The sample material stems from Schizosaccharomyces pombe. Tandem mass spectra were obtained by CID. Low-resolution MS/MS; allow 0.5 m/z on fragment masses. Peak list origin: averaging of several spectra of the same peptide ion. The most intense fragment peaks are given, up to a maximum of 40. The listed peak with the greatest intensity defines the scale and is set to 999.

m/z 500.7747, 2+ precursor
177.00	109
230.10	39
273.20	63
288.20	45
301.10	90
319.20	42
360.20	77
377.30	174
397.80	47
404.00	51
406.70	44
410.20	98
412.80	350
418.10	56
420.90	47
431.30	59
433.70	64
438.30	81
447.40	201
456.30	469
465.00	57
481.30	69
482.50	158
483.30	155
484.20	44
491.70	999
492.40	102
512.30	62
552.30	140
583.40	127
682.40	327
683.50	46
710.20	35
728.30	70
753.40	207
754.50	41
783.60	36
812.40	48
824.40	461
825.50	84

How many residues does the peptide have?
It contains 12 residues.

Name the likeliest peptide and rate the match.
- SGKPAAAVAASA - 99%

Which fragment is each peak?
precursor-H2O++ = 491.70, b11++ = 456.30, b10 = 824.40, b10++ = 412.80, b8 = 682.40, b9 = 753.40, b9++ = 377.30, b7 = 583.40, y2 = 177.00, y4-H2O = 301.10, b10 isotope = 825.50, y9 = 728.30, b3 = 273.20, b6 = 512.30, y5 = 418.10, b8 isotope = 683.50, y4 = 319.20, b9 isotope = 754.50, y3-H2O = 230.10